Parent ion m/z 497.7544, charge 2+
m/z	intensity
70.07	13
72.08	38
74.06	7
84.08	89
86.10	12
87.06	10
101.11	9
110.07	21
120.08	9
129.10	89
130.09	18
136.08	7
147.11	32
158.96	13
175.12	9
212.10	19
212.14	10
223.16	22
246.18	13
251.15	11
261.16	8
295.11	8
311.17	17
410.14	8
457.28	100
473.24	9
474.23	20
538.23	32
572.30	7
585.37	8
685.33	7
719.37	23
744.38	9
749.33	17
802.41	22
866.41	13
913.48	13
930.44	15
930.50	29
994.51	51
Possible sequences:
1. KM(ox)FDPNVK, probability 99%
Chemical formula: C44H71N11O13S
Calculated monoisotopic mass: 993.4954 Da
Mass error: -1.1 ppm
Matched intensity: 75%
Bond coverage: 6 of 7
From protein: YNCE-like beta-propeller domain-containing protein (NCAV_0415, A0A2K5APS5)
Residues: 434-441
Protein's organism: Candidatus Nitrosocaldus
Residues the ladder does not order: P5-N6
Assignments:
y1 147.11
y2 246.18
y4 457.28
y5 572.30
y6 719.37
y7 866.41
b4 538.23
b6 749.33
y1-H2O 129.10
y1-NH3 130.09
y7-CH4SO 802.41
b2-CH4SO 212.14
b4-CH4SO 474.23
b6-CH4SO 685.33
a1 101.11
p 994.51
internal PNV 311.17
internal M(ox)FD 410.14
immonium P 70.07
immonium V 72.08
immonium K-NH3 84.08
immonium N 87.06
immonium F 120.08

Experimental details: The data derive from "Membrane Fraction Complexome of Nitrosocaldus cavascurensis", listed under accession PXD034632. This sample is of Candidatus Nitrosocaldus cavascurensis origin. The sample: material: cell membrane fraction; medium: freshwater medium with 1 mM ammonium chloride and 1 mM pyruvate; setting: bioreactor batch culture at 68 °C, pH 7.0; extract: n-dodecyl-beta-D-maltoside solubilized membrane proteins, blue-native PAGE gel bands. Proteins were subjected to digestion with trypsin. Which instrument? Q Exactive HF. Fragments with a clear isotope pattern were recalculated as singly charged ions.